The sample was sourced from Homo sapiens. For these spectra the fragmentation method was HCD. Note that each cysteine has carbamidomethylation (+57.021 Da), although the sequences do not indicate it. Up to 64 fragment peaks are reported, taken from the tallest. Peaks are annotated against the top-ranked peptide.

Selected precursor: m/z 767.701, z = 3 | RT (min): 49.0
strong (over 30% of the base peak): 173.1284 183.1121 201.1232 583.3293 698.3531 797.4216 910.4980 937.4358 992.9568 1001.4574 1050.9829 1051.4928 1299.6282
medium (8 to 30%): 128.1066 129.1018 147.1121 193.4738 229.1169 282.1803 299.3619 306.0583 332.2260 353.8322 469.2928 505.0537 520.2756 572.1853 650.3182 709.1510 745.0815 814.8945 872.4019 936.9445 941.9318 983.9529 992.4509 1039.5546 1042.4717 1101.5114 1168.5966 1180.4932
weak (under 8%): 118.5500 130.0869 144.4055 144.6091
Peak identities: 147.1121 is y1 | 332.2260 is y3 | 469.2928 is y4 | 583.3293 is y5 | 698.3531 is y6 | 797.4216 is y7 | 910.4980 is y8 | 1039.5546 is y9 | 520.2756 is y9++ | 1168.5966 is y10 | 1299.6282 is y11 | 650.3182 is y11++ | 814.8945 is y14++ | 872.4019 is y15++ | 936.9445 is y16++ | 1001.4574 is y17++ | 1050.9829 is y18++ | 1101.5114 is y19++ | 201.1232 is b2 | 129.1018 is y1-H2O | 130.0869 is y1-NH3 | 992.4509 is y17-H2O++ | 992.9568 is y17-NH3++ | 1042.4717 is y18-NH3++ | 183.1121 is b2-H2O | 282.1803 is b3-H2O | 173.1284 is a2 | 229.1169 is int. VE | 1051.4928 is y18++ isotope
Likeliest peptide: VTVEEDDTIMEELVDNHGKK [99%]
Molecular formula: C96H157N25O38S; Theoretical neutral mass: 2300.0842 Da; Share of listed intensity explained: 82%; Cleavages seen: 16 of 19; Source protein: N-acetylneuraminate-9-phosphate synthase (NANS, Q9NR45); Organism: Homo sapiens; Neutral mass: 2300.081 Da; Stretches of unproven order: D7-I9, G18-K19